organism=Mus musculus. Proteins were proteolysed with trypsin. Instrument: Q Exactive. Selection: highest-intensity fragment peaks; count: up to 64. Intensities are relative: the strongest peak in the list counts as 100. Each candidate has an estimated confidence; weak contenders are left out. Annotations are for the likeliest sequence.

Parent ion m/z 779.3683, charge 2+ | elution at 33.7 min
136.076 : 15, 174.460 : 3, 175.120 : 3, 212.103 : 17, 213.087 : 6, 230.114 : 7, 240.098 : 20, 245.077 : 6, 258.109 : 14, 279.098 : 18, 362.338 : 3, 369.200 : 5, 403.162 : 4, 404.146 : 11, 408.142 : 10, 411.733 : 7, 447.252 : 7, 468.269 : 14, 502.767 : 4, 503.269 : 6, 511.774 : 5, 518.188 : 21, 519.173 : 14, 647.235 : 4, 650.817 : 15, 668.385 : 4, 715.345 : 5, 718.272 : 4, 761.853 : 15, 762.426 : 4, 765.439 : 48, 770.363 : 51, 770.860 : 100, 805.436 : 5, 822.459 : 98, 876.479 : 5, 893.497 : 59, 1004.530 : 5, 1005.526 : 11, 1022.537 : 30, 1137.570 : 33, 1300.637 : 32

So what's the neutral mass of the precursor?
1556.722 Da, from (m/z − 1.00728) × 2.

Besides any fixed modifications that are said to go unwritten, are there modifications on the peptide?
Yes, it bears carbamidomethylation on H12.

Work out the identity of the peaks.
{"prec-NH3(2+)": 770.860, "y7": 822.459, "y8": 893.497, "prec-H2O(2+)": 770.363, "y6": 765.439, "y10": 1137.570, "y11": 1300.637, "y9": 1022.537, "b4-H2O": 518.188, "b2-H2O": 240.098, "int(YD)": 279.098, "Imm-Y": 136.076, "y11(2+)": 650.817, "y3": 468.269, "b4-NH3": 519.173, "b2": 258.109, "b3-NH3": 404.146, "int(EYD)": 408.142, "a2": 230.114, "y8(2+)": 447.252, "y7(2+)": 411.733, "int(DE)": 245.077, "y8-NH3": 876.479, "y9-H2O": 1004.530, "y2": 369.200, "y9(2+)": 511.774, "y7-NH3": 805.436, "y12(2+)": 715.345, "y5": 668.385, "b5-H2O": 647.235, "b6-H2O": 718.272, "y9-H2O(2+)": 502.767, "b3-H2O": 403.162, "y1": 175.120}

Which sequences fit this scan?
QEYDEAGPSIVH(+57.02)R
P(correct): 0.90

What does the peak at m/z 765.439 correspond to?
At m/z 765.439: y6, corresponding to the last 6 residues (PSIVHR), charge 1+.

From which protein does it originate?
Actin, alpha skeletal muscle (Acta1, P68134), residues 362 to 374; it is shared, with other genes numbering 2.